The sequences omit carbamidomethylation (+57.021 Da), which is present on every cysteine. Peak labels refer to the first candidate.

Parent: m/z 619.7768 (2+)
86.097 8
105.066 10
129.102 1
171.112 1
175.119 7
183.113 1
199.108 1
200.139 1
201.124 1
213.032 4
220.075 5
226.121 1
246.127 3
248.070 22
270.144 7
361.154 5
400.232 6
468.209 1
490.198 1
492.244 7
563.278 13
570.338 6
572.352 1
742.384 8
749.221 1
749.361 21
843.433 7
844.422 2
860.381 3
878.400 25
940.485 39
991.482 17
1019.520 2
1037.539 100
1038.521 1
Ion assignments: y1+ +R (175.12), y4+ +TSE (492.24), y5+ +A (563.28), y6+ +W (749.36), y7+ +E (878.40), y8+ +I (991.48), b2+ +SC (248.07), b3+ +I (361.15), b4+ +E (490.20), y7-H2O+ (860.38), a2+ (220.08), L/I immonium (86.10)
Candidate sequences:
- SCIEWATSER: 99%
PTMs: only the fixed ones
Mass error: -0.6 ppm
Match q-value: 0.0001
Taxon: Verticillium dahliae
Measured neutral mass: 1237.539 Da
Stretches of unproven order: S1-C2, T7-E9

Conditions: Species sampled: Verticillium dahliae JR2. Sample conditions: strain: JR2; material: mycelium; medium: potato dextrose medium; time: 72 h growth; extract: GFP-Trap affinity pull-down. Protease: trypsin. Instrument = Q Exactive HF. Fragment peaks have been charge-reduced to 1+ wherever their charge could be determined.